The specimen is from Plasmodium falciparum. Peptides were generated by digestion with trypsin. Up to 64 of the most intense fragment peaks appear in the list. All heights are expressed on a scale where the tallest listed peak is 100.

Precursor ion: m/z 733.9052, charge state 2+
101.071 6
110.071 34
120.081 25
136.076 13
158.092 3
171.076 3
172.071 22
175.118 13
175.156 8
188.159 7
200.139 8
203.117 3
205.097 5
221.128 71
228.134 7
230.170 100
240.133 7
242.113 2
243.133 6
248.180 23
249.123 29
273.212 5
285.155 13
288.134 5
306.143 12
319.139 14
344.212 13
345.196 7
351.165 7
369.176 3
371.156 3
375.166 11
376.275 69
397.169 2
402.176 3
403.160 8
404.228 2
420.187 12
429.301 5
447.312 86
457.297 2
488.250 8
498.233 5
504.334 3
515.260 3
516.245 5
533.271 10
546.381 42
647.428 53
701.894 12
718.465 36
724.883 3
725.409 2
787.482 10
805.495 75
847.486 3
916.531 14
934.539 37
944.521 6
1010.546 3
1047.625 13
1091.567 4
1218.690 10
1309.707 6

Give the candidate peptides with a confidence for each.
* TFGNLESATVAK[+229.1629] (confidence 99%)

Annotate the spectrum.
{"120.081": "imm F", "172.071": "GN internal", "200.139": "NL-CO internal", "205.097": "FG internal", "221.128": "a2+", "228.134": "NL internal", "230.170": "whole tag", "243.133": "LE internal", "249.123": "b2+", "285.155": "GNL internal", "288.134": "b3-H2O+", "306.143": "b3+", "319.139": "FGN internal", "376.275": "y1+", "402.176": "b4-H2O+", "403.160": "b4-NH3+", "420.187": "b4+", "429.301": "y2-H2O+", "447.312": "y2+", "515.260": "b5-H2O+", "516.245": "b5-NH3+", "533.271": "b5+", "546.381": "y3+", "647.428": "y4+", "718.465": "y5+", "787.482": "y6-H2O+", "805.495": "y6+", "916.531": "y7-H2O+", "934.539": "y7+", "1047.625": "y8+", "1218.690": "y10+"}